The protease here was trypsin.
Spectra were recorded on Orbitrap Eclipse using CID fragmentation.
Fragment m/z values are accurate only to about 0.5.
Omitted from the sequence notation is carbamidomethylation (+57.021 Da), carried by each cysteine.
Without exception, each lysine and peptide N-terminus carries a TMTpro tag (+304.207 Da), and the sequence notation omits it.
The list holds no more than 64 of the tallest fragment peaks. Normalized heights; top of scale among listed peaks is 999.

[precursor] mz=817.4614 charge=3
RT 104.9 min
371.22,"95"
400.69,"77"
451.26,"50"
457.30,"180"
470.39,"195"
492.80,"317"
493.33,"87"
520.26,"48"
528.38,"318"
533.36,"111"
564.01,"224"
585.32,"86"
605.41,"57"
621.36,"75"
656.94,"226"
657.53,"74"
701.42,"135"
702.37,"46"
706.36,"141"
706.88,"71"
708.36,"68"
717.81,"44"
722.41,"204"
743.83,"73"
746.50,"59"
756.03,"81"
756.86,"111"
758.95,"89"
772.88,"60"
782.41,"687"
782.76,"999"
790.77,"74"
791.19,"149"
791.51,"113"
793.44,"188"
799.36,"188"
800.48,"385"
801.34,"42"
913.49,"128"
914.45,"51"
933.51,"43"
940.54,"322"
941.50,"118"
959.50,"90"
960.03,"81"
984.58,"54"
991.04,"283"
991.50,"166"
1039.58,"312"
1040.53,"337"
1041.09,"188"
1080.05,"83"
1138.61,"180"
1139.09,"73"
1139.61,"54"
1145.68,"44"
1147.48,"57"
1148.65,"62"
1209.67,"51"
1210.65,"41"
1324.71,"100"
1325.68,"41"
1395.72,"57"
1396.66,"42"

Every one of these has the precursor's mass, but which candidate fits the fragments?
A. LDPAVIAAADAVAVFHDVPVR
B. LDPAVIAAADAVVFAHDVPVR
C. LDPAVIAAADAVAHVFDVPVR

(B)

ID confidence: 0.99
Peak identities: 371.22 = y3, 457.30 = b6 2+, 470.39 = y4, 492.80 = b7 2+, 520.26 = y9 2+, 528.38 = b8 2+, 533.36 = b2, 564.01 = b9 2+, 585.32 = y5, 605.41 = y11 2+, 621.36 = b10 2+, 656.94 = b11 2+, 701.42 = b4, 702.37 = b4 iso1, 706.36 = b12 2+, 722.41 = y6, 756.03 = b13 2+, 782.41 = b5-H2O, 793.44 = y7, 800.48 = b5, 801.34 = b5 iso1, 913.49 = b6, 914.45 = b6 iso1, 933.51 = b16 2+, 940.54 = y8, 941.50 = y8 iso1, 959.50 = y19 2+, 984.58 = b7, 991.04 = b17 2+, 1039.58 = y9, 1040.53 = b18 2+, 1080.05 = b19-H2O 2+, 1138.61 = y10 or b20 2+, 1209.67 = y11, 1210.65 = y11 iso1, 1324.71 = y12, 1325.68 = y12 iso1, 1395.72 = y13, 1396.66 = y13 iso1